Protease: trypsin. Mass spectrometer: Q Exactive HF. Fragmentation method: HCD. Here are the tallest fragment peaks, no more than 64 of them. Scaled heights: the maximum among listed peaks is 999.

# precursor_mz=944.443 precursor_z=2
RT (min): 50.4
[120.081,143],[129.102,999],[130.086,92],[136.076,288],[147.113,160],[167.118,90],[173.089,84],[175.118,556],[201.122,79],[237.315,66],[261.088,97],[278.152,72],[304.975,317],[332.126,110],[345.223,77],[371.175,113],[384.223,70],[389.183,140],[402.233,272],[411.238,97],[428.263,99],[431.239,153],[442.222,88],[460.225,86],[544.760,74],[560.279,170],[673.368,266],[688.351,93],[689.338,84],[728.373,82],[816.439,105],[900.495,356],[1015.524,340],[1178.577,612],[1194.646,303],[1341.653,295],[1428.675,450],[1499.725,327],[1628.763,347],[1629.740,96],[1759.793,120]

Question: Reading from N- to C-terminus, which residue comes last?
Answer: Arginine (R)

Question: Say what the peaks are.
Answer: 136.076 = immonium Y, 175.118 = y1, 371.175 = b3-H2O, 389.183 = b3, 431.239 = y3, 442.222 = b4-H2O, 460.225 = b4, 560.279 = y4, 673.368 = y5, 900.495 = y7, 1015.524 = y8, 1178.577 = y9, 1341.653 = y10, 1428.675 = y11, 1499.725 = y12, 1628.763 = y13, 1759.793 = y14

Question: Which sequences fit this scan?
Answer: KMEASYYDNIIEQQR
Match confidence: 99%

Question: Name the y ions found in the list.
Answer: y1, y3, y4, y5, y7, y8, y9, y10, y11, y12, y13 and y14.

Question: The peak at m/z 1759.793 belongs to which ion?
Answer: m/z 1759.793 corresponds to y14, i.e. the last 14 residues (MEASYYDNIIEQQR), charge 1+.

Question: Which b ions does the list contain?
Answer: b3 and b4.

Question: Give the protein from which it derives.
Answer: Dedicator of cytokinesis protein 3 (Dock3, Q8CIQ7), residues 1332 to 1346.